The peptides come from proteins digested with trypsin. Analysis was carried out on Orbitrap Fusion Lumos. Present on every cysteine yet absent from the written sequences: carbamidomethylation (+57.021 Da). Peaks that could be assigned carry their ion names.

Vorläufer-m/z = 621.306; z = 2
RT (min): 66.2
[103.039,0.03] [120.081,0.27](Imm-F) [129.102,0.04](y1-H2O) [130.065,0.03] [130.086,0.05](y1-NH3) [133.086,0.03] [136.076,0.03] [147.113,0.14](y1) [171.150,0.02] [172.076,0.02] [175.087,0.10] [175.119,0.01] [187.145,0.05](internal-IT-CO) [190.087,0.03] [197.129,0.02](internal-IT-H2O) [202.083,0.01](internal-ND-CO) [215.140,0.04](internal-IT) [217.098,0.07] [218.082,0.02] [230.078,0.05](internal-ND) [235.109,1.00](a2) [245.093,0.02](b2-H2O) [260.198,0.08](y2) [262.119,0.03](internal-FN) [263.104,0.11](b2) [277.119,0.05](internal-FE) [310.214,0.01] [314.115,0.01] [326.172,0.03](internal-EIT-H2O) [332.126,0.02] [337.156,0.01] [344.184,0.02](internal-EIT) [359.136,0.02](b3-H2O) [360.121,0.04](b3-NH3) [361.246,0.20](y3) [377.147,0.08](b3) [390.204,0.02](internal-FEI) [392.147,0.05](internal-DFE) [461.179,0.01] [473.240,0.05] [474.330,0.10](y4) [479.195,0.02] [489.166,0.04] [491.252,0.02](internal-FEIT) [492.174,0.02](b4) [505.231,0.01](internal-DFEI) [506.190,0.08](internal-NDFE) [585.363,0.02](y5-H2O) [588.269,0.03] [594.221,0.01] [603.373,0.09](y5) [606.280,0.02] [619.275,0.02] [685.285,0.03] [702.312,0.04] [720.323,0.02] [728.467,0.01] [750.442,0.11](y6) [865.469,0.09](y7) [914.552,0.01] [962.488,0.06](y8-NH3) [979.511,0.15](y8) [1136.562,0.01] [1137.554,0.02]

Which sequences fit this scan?
DFNDFEITIK
Reliability: almost certain

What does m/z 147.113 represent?
The ion at m/z 147.113 is y1, corresponding to the last residue (K), charge 1+.

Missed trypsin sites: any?
Missed sites: 0.

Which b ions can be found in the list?
b2, b3 and b4.